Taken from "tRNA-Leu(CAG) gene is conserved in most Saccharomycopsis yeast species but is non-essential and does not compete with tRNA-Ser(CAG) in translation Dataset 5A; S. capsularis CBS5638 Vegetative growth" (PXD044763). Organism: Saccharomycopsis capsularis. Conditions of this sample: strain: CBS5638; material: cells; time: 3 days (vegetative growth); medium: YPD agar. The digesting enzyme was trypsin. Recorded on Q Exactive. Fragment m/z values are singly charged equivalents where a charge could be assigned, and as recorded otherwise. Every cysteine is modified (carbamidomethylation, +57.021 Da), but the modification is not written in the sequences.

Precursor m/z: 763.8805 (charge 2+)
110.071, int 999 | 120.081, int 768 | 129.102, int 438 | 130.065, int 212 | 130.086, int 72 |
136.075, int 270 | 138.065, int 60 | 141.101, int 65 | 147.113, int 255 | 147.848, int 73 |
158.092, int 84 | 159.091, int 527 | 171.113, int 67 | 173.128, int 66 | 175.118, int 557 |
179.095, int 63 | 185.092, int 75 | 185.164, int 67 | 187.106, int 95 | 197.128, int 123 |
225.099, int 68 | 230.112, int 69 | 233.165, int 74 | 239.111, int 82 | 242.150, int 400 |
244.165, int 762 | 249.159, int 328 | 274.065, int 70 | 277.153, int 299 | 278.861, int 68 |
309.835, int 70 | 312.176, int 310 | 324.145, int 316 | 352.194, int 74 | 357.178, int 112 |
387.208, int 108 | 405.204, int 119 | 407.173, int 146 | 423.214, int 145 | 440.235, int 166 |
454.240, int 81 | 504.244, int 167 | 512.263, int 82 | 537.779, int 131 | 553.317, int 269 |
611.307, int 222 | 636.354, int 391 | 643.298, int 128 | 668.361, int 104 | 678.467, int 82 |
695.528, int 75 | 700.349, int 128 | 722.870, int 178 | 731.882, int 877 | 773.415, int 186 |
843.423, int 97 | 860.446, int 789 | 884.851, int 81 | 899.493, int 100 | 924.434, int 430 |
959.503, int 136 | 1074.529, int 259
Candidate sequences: {"AGIFDVSHM[Oxidation]LQHR": "high, 99%"}
PTMs: oxidation on M9
Error: +0.3 ppm
Explained intensity: 53%
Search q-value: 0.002
Measured neutral mass: 1525.746 Da
Peaks accounted for: 110.071 [immonium H] | 120.081 [immonium F] | 158.092 [y1-NH3] | 175.118 [y1] | 242.150 [b3] | 312.176 [y2] | 405.204 [b8-H2O^2] | 423.214 [y3-NH3] | 440.235 [y3] | 504.244 [b5] | 512.263 [y8^2] | 553.317 [y4] | 611.307 [y10-CH4SO^2] | 636.354 [y5-CH4SO] | 643.298 [y10^2] | 700.349 [y5] | 731.882 [parent-CH4SO^2] | 773.415 [y6-CH4SO] | 860.446 [y7-CH4SO] | 924.434 [y7]